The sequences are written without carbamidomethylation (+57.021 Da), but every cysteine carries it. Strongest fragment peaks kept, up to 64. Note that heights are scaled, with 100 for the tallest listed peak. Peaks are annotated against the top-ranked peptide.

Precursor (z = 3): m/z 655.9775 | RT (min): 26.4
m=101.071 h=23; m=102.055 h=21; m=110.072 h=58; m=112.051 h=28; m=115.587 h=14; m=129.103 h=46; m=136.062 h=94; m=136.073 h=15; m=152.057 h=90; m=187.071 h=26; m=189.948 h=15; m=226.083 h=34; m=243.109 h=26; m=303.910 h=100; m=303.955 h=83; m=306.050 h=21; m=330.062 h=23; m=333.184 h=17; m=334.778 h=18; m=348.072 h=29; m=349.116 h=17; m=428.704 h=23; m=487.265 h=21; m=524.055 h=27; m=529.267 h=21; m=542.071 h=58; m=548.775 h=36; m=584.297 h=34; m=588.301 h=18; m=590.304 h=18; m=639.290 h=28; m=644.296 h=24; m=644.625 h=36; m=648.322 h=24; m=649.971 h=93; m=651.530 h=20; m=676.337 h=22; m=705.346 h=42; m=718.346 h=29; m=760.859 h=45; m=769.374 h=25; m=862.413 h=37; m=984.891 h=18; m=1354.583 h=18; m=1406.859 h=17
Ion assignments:
649.971 → prec-H2O 3+
110.072 → imm. H
760.859 → y13-NH3 2+
705.346 → y12 2+
862.413 → y15 2+
548.775 → y9 2+
226.083 → b2-NH3
584.297 → y10 2+
718.346 → y6
243.109 → b2
769.374 → y13 2+
648.322 → y11 2+
101.071 → a1
102.055 → imm. E
333.184 → y3
Possible peptides: {"QNGEQNQALQHQQETGR": "98%"}
Modifications: none
Elemental formula: C77H124N30O31
Taxon: Mus musculus
Observed mass: 1964.911 Da

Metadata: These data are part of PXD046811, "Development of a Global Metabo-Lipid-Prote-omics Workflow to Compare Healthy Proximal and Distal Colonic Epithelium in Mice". Derived from Mus musculus. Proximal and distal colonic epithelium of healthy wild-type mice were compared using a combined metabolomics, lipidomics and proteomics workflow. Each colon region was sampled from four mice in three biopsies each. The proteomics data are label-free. Sample conditions: genotype: wild type; health: healthy. The protease used was trypsin. Which instrument and fragmentation? Q Exactive HF-X and HCD.